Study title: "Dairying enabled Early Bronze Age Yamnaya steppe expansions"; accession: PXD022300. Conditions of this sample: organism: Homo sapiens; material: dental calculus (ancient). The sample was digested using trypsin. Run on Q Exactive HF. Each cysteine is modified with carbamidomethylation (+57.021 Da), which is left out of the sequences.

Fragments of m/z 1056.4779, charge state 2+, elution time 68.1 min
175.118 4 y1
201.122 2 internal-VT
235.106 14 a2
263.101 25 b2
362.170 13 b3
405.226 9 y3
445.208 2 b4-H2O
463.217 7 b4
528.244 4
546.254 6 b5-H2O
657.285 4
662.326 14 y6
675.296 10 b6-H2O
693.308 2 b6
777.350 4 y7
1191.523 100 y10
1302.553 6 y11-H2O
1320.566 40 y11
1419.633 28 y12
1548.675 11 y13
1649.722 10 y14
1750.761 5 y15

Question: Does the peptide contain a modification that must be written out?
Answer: None.

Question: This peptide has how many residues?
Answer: Peptide length = 18 residues.

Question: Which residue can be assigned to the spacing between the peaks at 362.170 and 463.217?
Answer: Observed 101.047, residue mass 101.048, matched to threonine (T).

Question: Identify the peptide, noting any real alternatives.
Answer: DFVTTEVEPMWDAADVMR
Chance of being right: 99%

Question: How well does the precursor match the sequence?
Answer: The mass error is +3.4 ppm, as the calculated m/z is 1056.4743.

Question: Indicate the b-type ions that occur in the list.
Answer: b2, b3, b4 and b6.